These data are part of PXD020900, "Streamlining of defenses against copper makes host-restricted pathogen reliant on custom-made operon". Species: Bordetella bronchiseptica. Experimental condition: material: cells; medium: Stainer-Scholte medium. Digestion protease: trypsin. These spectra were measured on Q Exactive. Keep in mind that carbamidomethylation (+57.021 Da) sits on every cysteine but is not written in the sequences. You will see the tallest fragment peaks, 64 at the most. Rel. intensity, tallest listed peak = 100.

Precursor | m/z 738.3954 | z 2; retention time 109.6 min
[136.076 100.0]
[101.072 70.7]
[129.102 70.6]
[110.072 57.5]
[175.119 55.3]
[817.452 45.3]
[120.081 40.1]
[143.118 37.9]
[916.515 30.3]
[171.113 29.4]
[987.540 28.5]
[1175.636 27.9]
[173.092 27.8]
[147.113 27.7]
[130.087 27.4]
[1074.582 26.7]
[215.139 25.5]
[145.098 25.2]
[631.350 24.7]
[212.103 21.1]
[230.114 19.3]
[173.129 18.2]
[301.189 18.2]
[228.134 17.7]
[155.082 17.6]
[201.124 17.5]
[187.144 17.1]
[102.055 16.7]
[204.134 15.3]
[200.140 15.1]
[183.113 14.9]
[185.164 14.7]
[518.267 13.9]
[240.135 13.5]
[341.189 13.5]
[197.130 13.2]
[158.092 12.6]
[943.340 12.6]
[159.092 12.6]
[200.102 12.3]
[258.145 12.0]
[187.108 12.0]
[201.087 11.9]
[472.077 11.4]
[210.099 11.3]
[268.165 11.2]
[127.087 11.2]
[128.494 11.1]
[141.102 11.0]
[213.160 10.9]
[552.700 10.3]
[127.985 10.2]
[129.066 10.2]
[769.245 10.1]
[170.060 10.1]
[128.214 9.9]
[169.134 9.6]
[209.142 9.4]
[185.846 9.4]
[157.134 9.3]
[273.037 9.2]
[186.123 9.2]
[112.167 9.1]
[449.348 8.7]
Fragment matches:
101.072 → Imm-Q
145.098 → a2
155.082 → b2-18
158.092 → y1-17
173.092 → b2
175.119 → y1
212.103 → int SAA-18
230.114 → int SAA
240.135 → int SAV-18
258.145 → int SAV
518.267 → y5
631.350 → y6
817.452 → y8
916.515 → y9
1074.582 → y11
1175.636 → y12
Putative peptide: TAQTSAVSVISAANR (prob. 99%)
PTMs: none
Formula: C60H106N20O23
Theoretical neutral mass: 1474.7740 Da
Error: +1.5 ppm
Matched intensity: 33%
Cleavages seen: 8 of 14
Protein: Glutamate 5-kinase (proB, Q7WQL9)
Species: Bordetella bronchiseptica
Measured neutral mass: 1474.776 Da